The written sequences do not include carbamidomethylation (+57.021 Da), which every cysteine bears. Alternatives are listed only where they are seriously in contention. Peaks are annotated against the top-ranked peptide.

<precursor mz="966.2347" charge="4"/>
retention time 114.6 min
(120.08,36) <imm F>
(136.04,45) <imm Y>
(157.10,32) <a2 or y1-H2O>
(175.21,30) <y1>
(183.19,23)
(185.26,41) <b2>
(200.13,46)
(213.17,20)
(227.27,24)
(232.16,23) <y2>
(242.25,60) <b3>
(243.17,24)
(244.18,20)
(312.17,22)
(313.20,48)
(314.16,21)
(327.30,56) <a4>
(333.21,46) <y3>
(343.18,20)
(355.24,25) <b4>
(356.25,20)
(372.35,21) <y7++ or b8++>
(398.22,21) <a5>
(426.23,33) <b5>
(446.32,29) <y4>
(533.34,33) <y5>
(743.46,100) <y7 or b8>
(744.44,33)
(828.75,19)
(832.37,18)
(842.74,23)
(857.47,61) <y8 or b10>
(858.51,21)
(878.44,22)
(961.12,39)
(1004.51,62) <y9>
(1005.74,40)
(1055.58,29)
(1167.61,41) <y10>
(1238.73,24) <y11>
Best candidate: ALGIAGIFGGEHSGVNGETQNVLLECAYFNPLSITGR
Assignment confidence: strong
Molecular formula: C170H265N47O54S; Calculated mass: 3860.9156 Da; Error: -1.5 ppm; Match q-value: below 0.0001; Order not fixed by the main ion series: A1-L2, G6-C26, F29-L32

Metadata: Source organism: Salmonella phage SPN3US. Conditions of this sample: material: cells; medium: M9CA medium with glucose. Cleaved with trypsin. Run on Orbitrap Fusion Lumos. Fragments were measured at unit resolution, so match them within 0.5 m/z.